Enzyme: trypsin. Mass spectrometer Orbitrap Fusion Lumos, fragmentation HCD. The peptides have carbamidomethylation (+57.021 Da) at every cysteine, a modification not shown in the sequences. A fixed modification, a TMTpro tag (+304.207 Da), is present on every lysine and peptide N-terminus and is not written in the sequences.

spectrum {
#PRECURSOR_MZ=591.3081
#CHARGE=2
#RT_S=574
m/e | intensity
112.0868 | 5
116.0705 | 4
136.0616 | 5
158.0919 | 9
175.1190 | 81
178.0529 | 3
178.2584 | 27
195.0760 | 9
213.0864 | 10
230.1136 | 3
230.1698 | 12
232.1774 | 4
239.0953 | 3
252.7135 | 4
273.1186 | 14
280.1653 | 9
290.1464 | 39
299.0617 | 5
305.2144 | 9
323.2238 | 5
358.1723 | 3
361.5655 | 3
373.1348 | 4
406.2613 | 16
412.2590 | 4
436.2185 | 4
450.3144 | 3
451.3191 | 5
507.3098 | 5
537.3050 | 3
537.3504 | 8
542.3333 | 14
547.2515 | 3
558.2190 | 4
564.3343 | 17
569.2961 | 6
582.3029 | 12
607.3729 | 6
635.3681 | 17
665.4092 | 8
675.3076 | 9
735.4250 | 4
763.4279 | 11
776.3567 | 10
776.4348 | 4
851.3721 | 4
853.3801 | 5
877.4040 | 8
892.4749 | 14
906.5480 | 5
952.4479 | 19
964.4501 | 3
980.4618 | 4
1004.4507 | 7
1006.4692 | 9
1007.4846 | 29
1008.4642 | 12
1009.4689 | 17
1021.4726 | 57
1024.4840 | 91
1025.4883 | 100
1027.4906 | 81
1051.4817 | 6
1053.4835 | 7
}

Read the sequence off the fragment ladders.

The neutral mass calculated from the precursor m/z 591.3081 and charge 2+ is 1180.602 Da.

y ladder from the C-terminus, baseline water + proton = 19.018:
y1 175.1190: +156.1012 = R
y2 290.1464: +115.0274 = D
y4 547.2515: +257.1051 = possibly A + W, or E + Q
y? 675.3076: +128.0561 = possibly Q, or A + G
y? 776.3567: +101.0491 = T
Going from the last y ion to the whole peptide (MH+): 405.25 = T with the terminal +304.21

b fragments, read from the N-terminus, starting with one proton (1.007):
b1 406.2613: +405.2540 = T with the terminal +304.21
b2 507.3098: +101.0485 = T
b3 564.3343: +57.0245 = G
b4 635.3681: +71.0338 = A
b5 763.4279: +128.0598 = Q
b6 892.4749: +129.0470 = E
b7 1007.4846: +115.0097 = D
How far from the last b ion to MH+ minus water? 156.11 = R

Result: TTGAQEDR, 1180.601 Da (calculated).

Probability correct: 0.99
Peaks accounted for:
  175.1190 y1 +R
  290.1464 y2 +D
  547.2515 y4 +QE
  675.3076 y6 +GA
  776.3567 y7 +T
  406.2613 b1 +T
  507.3098 b2 +T
  564.3343 b3 +G
  635.3681 b4 +A
  763.4279 b5 +Q
  892.4749 b6 +E
  1007.4846 b7 +D
  158.0919 y1-NH3
  273.1186 y2-NH3
  607.3729 a4
  582.3029 p-H2O 2+
  230.1136 int. TGA
  358.1723 int. TGAQ
  373.1348 int. QED
  112.0868 immonium R-NH3
  305.2144 tag ion